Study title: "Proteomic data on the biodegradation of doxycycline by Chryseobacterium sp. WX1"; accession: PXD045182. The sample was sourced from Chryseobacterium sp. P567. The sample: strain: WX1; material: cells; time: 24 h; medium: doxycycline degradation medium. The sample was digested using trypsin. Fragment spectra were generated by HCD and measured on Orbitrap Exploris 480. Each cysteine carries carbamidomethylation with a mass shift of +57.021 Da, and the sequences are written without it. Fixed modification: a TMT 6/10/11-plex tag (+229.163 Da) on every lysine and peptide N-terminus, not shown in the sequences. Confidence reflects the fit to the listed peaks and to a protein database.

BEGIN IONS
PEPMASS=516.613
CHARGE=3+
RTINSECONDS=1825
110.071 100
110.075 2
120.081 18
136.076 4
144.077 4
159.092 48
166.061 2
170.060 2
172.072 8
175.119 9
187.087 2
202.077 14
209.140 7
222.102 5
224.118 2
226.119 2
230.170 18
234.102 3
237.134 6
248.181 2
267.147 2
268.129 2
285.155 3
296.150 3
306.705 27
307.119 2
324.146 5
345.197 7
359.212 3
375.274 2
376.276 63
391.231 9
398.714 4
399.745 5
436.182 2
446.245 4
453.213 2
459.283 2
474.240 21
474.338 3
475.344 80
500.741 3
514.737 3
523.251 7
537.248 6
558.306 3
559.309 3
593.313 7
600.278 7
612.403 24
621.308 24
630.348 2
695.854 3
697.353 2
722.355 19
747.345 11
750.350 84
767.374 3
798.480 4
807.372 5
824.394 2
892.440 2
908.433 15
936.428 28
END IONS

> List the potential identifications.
{"DEFEWHVK": "very strong"}

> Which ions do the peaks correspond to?
110.071	imm. H
750.350	b4
475.344	y2
376.276	y1
159.092	imm. W
936.428	b5
306.705	y3 2+
612.403	y3
621.308	b3
474.240	b2
722.355	a4
120.081	imm. F
230.170	intact tag
908.433	a5
391.231	y4-NH3 2+
209.140	int. HV-CO
593.313	a3
345.197	b1
237.134	int. HV
537.248	b6 2+
324.146	int. WH
399.745	y4 2+
798.480	y4
446.245	a2
296.150	int. WH-CO

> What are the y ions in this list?
y1, y2, y3 and y4.